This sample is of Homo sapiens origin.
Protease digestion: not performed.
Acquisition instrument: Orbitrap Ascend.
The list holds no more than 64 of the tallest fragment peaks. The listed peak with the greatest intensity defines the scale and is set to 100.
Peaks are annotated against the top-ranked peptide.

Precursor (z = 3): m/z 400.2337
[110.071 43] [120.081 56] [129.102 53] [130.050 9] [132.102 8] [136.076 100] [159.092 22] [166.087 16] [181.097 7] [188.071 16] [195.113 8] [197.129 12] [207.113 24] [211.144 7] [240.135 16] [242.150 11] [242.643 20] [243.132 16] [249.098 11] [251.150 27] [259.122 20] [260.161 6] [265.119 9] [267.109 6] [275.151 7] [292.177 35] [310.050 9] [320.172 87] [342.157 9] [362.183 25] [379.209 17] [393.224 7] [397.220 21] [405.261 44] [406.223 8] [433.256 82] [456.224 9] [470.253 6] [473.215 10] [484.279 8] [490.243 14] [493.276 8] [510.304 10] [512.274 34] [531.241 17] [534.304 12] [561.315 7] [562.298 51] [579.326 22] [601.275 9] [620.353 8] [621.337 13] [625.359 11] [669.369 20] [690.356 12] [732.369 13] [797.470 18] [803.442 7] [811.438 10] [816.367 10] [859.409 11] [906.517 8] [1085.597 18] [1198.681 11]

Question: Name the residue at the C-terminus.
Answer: L/I, leucine or isoleucine.

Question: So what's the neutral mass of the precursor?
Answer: 1197.679 Da, obtained as 3 × (m/z − 1.00728).

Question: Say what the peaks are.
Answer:
mz,ion
120.081,F immonium
110.071,H immonium
512.274,b4
159.092,W immonium
397.220,b6-H2O^2+
534.304,b8^2+
1198.681,prec
625.359,b5
811.438,b6
484.279,a4
132.102,y1
406.223,b6^2+
470.253,b7^2+

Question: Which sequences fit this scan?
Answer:
1. FRAHLWQKI (confidence 99%)
Probable co-eluting peptide: RYLEQLHQL [z=3] - y2 260.161, b2 320.172, b3 433.256, y4 510.304, b4 562.298, b5 690.356, b6 803.442